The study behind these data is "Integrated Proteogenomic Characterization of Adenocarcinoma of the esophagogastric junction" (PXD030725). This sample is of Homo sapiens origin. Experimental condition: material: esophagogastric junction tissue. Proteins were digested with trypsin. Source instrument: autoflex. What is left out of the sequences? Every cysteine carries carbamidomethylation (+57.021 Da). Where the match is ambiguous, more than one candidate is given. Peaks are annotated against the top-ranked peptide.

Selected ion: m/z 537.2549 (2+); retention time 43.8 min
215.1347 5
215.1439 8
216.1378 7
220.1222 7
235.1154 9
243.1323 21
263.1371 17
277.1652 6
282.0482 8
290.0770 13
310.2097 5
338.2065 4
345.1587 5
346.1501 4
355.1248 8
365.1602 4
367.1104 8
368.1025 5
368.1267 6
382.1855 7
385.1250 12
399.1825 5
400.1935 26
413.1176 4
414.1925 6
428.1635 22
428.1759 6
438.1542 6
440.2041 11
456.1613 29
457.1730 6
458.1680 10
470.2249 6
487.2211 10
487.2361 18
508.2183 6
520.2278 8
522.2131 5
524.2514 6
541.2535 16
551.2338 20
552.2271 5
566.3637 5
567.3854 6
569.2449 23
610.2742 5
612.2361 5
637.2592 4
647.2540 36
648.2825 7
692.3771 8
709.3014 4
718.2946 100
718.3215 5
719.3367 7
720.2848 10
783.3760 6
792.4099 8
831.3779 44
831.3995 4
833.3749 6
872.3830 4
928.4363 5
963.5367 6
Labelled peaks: 215.1347 a2; 235.1154 y4-H2O^2; 243.1323 b2; 263.1371 y2; 338.2065 b3-H2O; 345.1587 int(LAC); 382.1855 y3-H2O; 385.1250 int(CSH); 400.1935 y3; 456.1613 int(ACSH); 487.2211 y4; 647.2540 y5; 718.2946 y6; 831.3779 y7
Possible sequences:
1) ELLACSHPF - 0.99
Error: -5.5 ppm
Bonds covered: 6 of 8
Organism: Homo sapiens
Peptide ends: one end was not made by the enzyme